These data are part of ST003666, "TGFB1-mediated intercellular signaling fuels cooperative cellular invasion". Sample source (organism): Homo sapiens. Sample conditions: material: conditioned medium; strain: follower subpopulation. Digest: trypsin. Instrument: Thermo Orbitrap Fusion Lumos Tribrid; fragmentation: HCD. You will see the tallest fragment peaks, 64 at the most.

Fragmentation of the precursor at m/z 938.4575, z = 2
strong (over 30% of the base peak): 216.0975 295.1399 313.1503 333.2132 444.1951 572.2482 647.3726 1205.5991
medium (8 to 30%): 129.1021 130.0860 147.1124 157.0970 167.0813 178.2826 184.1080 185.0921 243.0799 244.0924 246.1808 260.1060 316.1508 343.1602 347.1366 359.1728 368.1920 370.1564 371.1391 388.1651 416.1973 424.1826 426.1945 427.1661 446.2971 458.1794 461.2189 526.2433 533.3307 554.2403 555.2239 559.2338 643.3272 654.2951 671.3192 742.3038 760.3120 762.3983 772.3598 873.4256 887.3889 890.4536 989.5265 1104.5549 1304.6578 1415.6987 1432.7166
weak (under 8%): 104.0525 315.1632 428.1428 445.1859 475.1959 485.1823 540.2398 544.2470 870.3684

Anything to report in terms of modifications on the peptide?
No reportable modification.

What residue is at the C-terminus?
Lysine (K)

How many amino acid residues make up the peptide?
Residues: 17.

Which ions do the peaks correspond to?
ion	m/z
y1 +K	147.11
y2 +V	246.18
y3 +S	333.21
y4 +I	446.30
y5 +S	533.33
y6 +N	647.37
y7 +D	762.40
y8 +Q	890.45
y9 +V	989.53
y10 +D	1104.55
y11 +T	1205.60
y12 +V	1304.66
y13 +Q	1432.72
b2 +PS	185.09
b3 +Q	313.15
b4 +M	444.20
b5 +Q	572.25
b6 +V	671.32
b7 +T	772.36
b8 +D	887.39
y1-H2O	129.10
y1-NH3	130.09
y8-NH3	873.43
y13-NH3	1415.70
b2-H2O	167.08
b3-H2O	295.14
b4-NH3	427.17
b5-H2O	554.24
b5-NH3	555.22
b6-NH3	654.30
b8-NH3	870.37
a2	157.10
a4	416.20
a6	643.33
internal-SQ	216.10
internal-QD	244.09
internal-QM	260.11
internal-NSI	315.16
internal-VTD	316.15
internal-DVQ	343.16
internal-SQM	347.14
internal-MQV	359.17
internal-QMQ	388.17
internal-SQMQ	475.20
imm(M)	104.05

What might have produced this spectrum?
#1 PSQMQVTDVQDNSISVK (confident, 99%)